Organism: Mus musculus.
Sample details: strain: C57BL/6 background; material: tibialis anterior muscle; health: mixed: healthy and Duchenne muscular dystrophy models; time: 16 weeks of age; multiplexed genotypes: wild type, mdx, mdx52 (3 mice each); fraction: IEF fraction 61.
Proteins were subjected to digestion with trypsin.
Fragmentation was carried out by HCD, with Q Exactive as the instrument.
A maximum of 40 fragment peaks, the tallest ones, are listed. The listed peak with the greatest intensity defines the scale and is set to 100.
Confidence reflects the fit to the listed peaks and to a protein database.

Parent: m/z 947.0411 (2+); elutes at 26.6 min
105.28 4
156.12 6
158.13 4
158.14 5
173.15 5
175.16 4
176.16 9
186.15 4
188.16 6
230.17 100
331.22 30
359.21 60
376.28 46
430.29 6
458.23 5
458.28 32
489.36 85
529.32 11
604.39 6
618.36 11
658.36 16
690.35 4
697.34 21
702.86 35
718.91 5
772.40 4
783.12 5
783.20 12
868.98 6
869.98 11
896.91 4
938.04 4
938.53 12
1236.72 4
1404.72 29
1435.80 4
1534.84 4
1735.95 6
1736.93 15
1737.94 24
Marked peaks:
* 376.28 = y1
* 489.36 = y2
* 604.39 = y3
* 618.36 = y6(2+)
* 1435.80 = y8
* 359.21 = b1
* 458.28 = b2
* 529.32 = b3
* 658.36 = b4
* 772.40 = b5
* 1404.72 = b8
* 702.86 = b8(2+)
* 331.22 = a1
* 430.29 = a2
* 938.04 = precursor-H2O(2+)
* 938.53 = precursor-NH3(2+)
* 230.17 = whole tag
Proposed peptide: [TMT6plex]-EVAENC[Carbamidomethyl]K[TMT6plex]DIK[TMT6plex] (confident)
Mods: a TMT 6/10/11-plex tag on the N-terminus, carbamidomethylation on C6, a TMT 6/10/11-plex tag on K7 and a TMT 6/10/11-plex tag on K10
Formula: C73[13C]12H144N17[15N]3O25S
Monoisotopic mass: 1892.0646 Da
Precursor mass error: +1.6 ppm
Bond coverage: 8 of 9
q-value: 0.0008
Taxon: Mus musculus
Order taken from the database: C6-K7